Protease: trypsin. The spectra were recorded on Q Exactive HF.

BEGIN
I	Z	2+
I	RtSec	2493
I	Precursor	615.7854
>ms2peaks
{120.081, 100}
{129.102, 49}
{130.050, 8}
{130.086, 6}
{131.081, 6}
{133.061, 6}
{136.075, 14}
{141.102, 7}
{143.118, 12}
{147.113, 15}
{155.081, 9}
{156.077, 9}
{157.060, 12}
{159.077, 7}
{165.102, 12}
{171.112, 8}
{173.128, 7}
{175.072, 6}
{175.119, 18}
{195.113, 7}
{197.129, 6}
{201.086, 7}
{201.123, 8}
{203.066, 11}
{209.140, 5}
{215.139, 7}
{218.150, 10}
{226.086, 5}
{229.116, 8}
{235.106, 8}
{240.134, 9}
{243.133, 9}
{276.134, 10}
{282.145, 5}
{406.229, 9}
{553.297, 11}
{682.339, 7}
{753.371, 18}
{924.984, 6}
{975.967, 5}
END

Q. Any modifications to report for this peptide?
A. No reportable modification.

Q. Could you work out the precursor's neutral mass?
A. Neutral mass: 1229.556 Da; formula: (m/z − 1.00728) × 2.

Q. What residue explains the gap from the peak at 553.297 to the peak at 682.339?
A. Measured gap 129.042 versus residue mass 129.043: a match to glutamate (E).

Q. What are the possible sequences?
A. SDFQAEFSTAK - very high, 99%

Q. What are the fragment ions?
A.
ion	m/z
imm(F)	120.08
y1-H2O	129.10
y1-NH3	130.09
y1	147.11
a2	175.07
AE internal	201.09
y2-NH3	201.12
b2	203.07
y2	218.15
FS internal	235.11
FQ internal	276.13
y4	406.23
y5	553.30
y6	682.34
y7	753.37

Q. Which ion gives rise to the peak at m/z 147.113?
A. mz=147.113; ion=y1; description=the last residue (K), charge 1+

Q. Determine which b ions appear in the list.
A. b2.